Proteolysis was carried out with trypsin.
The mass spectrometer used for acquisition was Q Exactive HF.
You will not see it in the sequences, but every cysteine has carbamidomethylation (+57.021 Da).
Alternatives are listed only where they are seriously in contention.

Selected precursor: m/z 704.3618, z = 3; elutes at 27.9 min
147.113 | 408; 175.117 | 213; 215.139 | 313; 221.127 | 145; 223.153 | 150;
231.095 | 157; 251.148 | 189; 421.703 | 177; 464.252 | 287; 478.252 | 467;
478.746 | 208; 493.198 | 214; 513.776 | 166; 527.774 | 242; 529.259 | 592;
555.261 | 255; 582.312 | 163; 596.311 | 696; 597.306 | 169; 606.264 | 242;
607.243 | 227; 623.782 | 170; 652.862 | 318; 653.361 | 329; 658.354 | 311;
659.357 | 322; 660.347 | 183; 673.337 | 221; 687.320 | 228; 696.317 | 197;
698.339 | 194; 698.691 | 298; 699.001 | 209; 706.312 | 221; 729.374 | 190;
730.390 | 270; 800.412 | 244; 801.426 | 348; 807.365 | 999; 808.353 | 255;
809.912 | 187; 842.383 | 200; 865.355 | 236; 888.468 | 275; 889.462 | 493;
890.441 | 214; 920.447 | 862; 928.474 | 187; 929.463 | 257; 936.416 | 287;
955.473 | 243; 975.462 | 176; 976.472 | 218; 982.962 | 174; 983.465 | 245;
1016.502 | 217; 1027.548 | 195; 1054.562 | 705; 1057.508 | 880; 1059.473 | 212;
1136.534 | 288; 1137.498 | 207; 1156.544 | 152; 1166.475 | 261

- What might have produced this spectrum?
  #1 KREEGQNLVHLTVNCGEK: 99%

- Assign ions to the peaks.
  807.365 (y7), 1057.508 (y9), 920.447 (y8), 1054.562 (b9), 596.311 (b10(2+)), 529.259 (y9(2+)), 478.252 (b8(2+)), 147.113 (y1), 801.426 (b14-17(2+)), 653.361 (b11(2+)+i), 652.862 (b11(2+)), 215.139 (int LT), 698.691 (parent-17(3+)), 983.465 (y17-17(2+)), 607.243 (y5), 706.312 (y6), 493.198 (y4), 251.148 (int HL), 421.703 (b7(2+)), 223.153 (int HL-28)